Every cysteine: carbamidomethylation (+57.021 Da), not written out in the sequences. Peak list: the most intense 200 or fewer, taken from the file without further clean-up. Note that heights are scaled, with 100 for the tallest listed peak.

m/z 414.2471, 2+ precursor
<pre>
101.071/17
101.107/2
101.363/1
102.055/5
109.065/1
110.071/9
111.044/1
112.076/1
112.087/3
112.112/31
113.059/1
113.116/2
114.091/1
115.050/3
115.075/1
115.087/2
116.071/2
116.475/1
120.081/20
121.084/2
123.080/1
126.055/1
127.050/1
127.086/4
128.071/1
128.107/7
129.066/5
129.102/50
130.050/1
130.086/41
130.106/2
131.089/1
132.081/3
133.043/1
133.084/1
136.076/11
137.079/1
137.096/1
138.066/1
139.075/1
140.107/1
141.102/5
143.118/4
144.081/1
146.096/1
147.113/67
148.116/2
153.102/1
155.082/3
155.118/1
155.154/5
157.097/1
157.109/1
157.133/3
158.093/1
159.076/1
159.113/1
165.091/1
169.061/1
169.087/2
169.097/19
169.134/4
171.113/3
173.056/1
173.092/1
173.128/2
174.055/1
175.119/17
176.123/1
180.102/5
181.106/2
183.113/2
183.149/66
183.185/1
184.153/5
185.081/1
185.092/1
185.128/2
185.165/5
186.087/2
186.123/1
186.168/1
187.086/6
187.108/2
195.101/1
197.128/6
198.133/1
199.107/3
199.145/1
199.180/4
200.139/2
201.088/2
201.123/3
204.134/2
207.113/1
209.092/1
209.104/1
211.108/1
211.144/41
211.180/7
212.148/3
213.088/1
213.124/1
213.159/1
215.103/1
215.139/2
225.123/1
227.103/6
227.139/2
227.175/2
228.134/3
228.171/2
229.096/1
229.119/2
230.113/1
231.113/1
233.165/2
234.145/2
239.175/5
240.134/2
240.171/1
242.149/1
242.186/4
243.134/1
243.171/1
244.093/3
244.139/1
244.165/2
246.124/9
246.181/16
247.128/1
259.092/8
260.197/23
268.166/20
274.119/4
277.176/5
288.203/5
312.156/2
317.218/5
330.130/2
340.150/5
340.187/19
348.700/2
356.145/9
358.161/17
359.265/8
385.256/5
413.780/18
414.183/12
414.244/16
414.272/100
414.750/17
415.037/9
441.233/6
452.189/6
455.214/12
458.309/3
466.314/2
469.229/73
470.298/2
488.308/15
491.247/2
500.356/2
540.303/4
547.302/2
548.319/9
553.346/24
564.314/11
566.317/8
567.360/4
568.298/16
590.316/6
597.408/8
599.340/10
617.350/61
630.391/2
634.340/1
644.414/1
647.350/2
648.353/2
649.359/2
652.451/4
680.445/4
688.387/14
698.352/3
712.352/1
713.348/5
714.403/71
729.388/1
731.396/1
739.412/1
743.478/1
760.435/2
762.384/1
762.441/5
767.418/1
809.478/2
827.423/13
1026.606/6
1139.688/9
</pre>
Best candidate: (+26)-LAEEVLK 90%
PTMs: an acetaldehyde adduct on the N-terminus
Theoretical neutral mass: 826.4800 Da
Intensity explained: 46%
Stretches of unproven order: none
Ions assigned: 147.11 (y1); 260.20 (y2); 359.27 (y3); 488.31 (y4); 617.35 (y5); 688.39 (y6); 140.11 (b1); 211.14 (b2); 340.19 (b3); 469.23 (b4); 568.30 (b5); 129.10 (y1-H2O); 130.09 (y1-NH3); 242.19 (y2-H2O); 243.17 (y2-NH3); 470.30 (y4-H2O); 599.34 (y5-H2O); 112.11 (a1); 183.15 (a2); 441.23 (a4); 540.30 (a5); 414.24 (precursor(2+)); 173.09 (int(AE-CO)); 185.17 (int(VL-CO)); 201.09 (int(AE)); 201.12 (int(EV-CO)); 211.11 (int(EV-H2O)); 213.16 (int(VL)); 229.12 (int(EV)); 259.09 (int(EE)); 330.13 (int(AEE)); 340.15 (int(EEV-H2O)); 358.16 (int(EEV)); 101.11 (immonium K); 102.06 (immonium E); 113.12 (a1+i); 130.11 (y1-H2O+i); 131.09 (y1-NH3+i); 148.12 (y1+i); 184.15 (a2+i); 186.17 (int(VL-CO)+i); 212.15 (b2+i)

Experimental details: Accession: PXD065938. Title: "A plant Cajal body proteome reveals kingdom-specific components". In terms of species, the sample is from Nicotiana benthamiana. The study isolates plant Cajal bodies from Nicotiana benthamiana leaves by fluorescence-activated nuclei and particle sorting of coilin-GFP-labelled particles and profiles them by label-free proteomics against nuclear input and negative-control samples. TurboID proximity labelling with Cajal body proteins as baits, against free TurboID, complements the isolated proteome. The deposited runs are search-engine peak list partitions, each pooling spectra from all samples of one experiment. Sample details: material: leaf nuclear fractions and isolated Cajal bodies; extract: fluorescence-activated sorted nuclei and particles, crosslink reversed; method: label-free, Orbitrap Exploris 480, top20 HCD; pooled peak list. Cleaved with trypsin. Fragment m/z values are singly charged equivalents where a charge could be assigned, and as recorded otherwise.